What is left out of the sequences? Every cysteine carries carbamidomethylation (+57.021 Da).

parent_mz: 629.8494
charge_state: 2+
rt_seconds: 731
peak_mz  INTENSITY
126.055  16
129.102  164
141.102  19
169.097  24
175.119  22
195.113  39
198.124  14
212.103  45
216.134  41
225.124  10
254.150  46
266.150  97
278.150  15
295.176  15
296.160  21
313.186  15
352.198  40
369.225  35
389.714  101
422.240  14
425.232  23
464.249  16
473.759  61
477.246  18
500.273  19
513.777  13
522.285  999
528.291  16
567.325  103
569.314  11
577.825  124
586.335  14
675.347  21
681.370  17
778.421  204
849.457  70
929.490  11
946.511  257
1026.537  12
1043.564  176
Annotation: internal-PA-CO at 141.102; internal-PA at 169.097; y1 at 175.119; internal-PP at 195.113; b2-H2O at 198.124; internal-PN at 212.103; b2 at 216.134; internal-PPA at 266.150; b3-H2O at 295.176; b3-NH3 at 296.160; b3 at 313.186; y3-NH3 at 352.198; y3 at 369.225; y7 2+ at 389.714; y8 2+ at 425.232; b5-NH3 at 464.249; y9 2+ at 473.759; internal-PPAPN at 477.246; y10-NH3 2+ at 513.777; y10 2+ at 522.285; y5 at 567.325; y11-NH3 2+ at 577.825; y11 2+ at 586.335; b7-NH3 at 675.347; y6 at 681.370; y7 at 778.421; y8 at 849.457; y9-NH3 at 929.490; y9 at 946.511; y10-NH3 at 1026.537; y10 at 1043.564
Top hit: SKPPAPNPTPPR - 0.99
Precursor mass error: +1.0 ppm | Matched intensity: 90% | Organism: Homo sapiens | Measured neutral mass: 1257.684 Da

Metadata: Sample organism: Homo sapiens. Recorded for this sample: clinical group: histologically normal; time: adult; material: monocytes; extract: basic reversed-phase peptide fractionation; method: basic reversed-phase fractionation, LTQ Orbitrap Elite; fraction: 15. The spectra were recorded with HCD fragmentation.